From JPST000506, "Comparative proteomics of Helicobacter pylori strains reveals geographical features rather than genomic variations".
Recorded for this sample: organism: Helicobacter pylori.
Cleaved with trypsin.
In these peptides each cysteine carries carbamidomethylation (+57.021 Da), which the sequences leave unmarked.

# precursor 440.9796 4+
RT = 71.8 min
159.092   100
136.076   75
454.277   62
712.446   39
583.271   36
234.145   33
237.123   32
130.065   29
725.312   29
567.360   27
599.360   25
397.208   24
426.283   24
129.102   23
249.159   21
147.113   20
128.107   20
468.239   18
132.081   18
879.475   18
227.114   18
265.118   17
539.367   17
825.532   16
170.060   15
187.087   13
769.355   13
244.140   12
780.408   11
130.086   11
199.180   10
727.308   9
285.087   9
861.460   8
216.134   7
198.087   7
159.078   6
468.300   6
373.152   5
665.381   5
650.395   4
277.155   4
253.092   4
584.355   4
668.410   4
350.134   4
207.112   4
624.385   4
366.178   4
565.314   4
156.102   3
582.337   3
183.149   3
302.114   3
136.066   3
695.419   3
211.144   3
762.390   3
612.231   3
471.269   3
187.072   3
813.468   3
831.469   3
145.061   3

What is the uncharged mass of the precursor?
1759.889 Da, the result of (m/z minus 1.00728) times 4.

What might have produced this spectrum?
AKHDLVGSALWDAYSK [0.99]

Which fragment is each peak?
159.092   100 [imm W]
136.076   75 [imm Y]
454.277   62 [none]
712.446   39 [none]
583.271   36 [y5]
234.145   33 [y2]
237.123   32 [none]
130.065   29 [none]
725.312   29 [none]
567.360   27 [none]
599.360   25 [none]
397.208   24 [y3]
426.283   24 [none]
129.102   23 [y1-H2O]
249.159   21 [none]
147.113   20 [y1]
128.107   20 [none]
468.239   18 [y4]
132.081   18 [none]
879.475   18 [b9]
227.114   18 [none]
265.118   17 [none]
539.367   17 [none]
825.532   16 [none]
170.060   15 [none]
187.087   13 [none]
769.355   13 [y6]
244.140   12 [none]
780.408   11 [none]
130.086   11 [y1-NH3]
199.180   10 [none]
727.308   9 [none]
285.087   9 [none]
861.460   8 [b9-H2O]
216.134   7 [y2-H2O]
198.087   7 [none]
159.078   6 [none]
468.300   6 [none]
373.152   5 [WDA internal]
665.381   5 [none]
650.395   4 [none]
277.155   4 [none]
253.092   4 [none]
584.355   4 [none]
668.410   4 [none]
350.134   4 [DAY internal]
207.112   4 [none]
624.385   4 [none]
366.178   4 [HDL internal]
565.314   4 [b5]
156.102   3 [none]
582.337   3 [none]
183.149   3 [none]
302.114   3 [none]
136.066   3 [none]
695.419   3 [none]
211.144   3 [none]
762.390   3 [none]
612.231   3 [none]
471.269   3 [none]
187.072   3 [none]
813.468   3 [none]
831.469   3 [none]
145.061   3 [none]

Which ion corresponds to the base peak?
The identity of the m/z 159.092 peak is imm W: the immonium ion of tryptophan.

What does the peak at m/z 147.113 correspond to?
m/z 147.113 is identified as y1, representing the last residue (K), charge 1+.